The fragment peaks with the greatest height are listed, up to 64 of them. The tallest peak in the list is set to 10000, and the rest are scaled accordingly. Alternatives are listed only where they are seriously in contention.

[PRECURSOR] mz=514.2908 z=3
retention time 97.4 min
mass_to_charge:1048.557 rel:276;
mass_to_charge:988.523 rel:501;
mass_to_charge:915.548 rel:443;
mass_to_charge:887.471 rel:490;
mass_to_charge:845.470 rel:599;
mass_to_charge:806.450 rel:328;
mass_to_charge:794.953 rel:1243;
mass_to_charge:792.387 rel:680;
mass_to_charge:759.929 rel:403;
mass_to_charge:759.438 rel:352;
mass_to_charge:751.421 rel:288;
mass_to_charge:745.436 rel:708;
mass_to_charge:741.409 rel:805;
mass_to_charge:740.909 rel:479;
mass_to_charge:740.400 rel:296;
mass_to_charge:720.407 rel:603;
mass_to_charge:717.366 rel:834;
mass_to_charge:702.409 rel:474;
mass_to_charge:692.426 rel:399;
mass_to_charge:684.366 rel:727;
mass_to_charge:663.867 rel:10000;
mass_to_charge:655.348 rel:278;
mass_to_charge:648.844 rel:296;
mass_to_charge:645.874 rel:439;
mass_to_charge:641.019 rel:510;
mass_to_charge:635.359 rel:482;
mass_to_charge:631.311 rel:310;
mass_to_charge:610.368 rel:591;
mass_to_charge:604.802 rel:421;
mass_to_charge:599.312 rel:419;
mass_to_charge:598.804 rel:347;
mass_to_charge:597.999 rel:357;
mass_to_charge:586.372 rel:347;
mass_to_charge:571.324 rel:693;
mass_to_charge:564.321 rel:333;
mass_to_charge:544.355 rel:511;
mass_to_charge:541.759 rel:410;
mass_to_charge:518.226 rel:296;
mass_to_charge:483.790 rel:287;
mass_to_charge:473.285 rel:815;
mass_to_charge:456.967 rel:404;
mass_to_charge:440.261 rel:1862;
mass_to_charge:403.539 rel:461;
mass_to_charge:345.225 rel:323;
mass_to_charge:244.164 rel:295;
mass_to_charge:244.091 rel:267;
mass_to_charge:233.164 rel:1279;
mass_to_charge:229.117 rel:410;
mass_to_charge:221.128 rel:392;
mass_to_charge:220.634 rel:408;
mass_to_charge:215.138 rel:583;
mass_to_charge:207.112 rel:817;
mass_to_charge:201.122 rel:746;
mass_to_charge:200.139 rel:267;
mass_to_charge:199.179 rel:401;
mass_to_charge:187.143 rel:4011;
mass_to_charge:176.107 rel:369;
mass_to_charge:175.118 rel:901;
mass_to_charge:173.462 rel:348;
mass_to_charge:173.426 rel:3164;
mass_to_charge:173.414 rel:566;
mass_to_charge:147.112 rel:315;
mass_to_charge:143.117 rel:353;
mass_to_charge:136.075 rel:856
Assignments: 175.118 is y1+ | 187.143 is a2+ | 201.122 is int. LD-CO | 215.138 is b2+ | 220.634 is y4++ | 229.117 is int. LD | 244.164 is a3+ | 440.261 is y4+ | 571.324 is y10++ | 610.368 is y6+ | 635.359 is y11++ | 655.348 is y12-NH3++ | 663.867 is y12++ | 720.407 is y13++ | 988.523 is b9+
ID: TLGQFRLDGIPPAR
Assignment confidence: almost certain, 99%
Alternative assignments: nothing close
Mods: none
Chemical formula: C69H113N21O19
Backbone bonds with an ion: 8 of 13
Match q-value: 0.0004
Precursor neutral mass: 1539.851 Da

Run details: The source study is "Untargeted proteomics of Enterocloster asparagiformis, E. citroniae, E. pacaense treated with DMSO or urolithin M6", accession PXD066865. Experimental condition: material: cell lysate; treatment: vehicle (DMSO); time: 4 h. Digestion protease: trypsin. The mass spectrometer was Orbitrap Fusion.